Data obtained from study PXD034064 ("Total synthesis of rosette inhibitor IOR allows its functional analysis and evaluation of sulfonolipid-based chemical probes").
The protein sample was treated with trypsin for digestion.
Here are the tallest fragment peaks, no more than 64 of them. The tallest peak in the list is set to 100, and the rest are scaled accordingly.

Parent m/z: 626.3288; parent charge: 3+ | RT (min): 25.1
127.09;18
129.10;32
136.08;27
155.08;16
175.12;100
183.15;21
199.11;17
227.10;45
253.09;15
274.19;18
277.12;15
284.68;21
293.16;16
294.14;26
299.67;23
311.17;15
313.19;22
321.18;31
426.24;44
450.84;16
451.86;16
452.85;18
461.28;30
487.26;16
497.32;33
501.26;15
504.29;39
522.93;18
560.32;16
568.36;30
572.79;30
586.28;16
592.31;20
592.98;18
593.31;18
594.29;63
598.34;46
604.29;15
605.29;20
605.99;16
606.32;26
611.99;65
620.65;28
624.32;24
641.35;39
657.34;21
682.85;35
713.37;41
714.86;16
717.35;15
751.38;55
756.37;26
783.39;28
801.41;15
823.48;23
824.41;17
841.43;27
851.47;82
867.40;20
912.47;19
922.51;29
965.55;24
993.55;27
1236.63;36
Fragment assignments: 175.12 y1, 851.47 b8, 426.24 b8++, 504.29 y4, 641.35 y5, 1236.63 b12, 497.32 b4, 321.18 y5++, 568.36 b5, 922.51 b9, 620.65 precursor-NH3+++, 993.55 b10, 756.37 y6, 624.32 y5-NH3, 965.55 a10, 823.48 a8, 313.19 b6++, 284.68 b5++, 867.40 y7-NH3, 127.09 b2-NH3++, 487.26 y4-NH3
Assignment: RILNAGPEAAQDHSAK[Carbamyl]R, probability 0.85 or anything else, probability 0.15
PTMs: carbamylation on K16
Molecular formula: C77H129N29O26
Bonds covered: 10 of 16
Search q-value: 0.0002
From protein: Exportin-7/Ran-binding protein 17 TPR repeats domain-containing protein (PTSG_09205, F2UN08)
Residues: 648-664
Protein's organism: Salpingoeca rosetta
Residues whose order the peaks leave open: R1-N4, P7-E8, S14-K16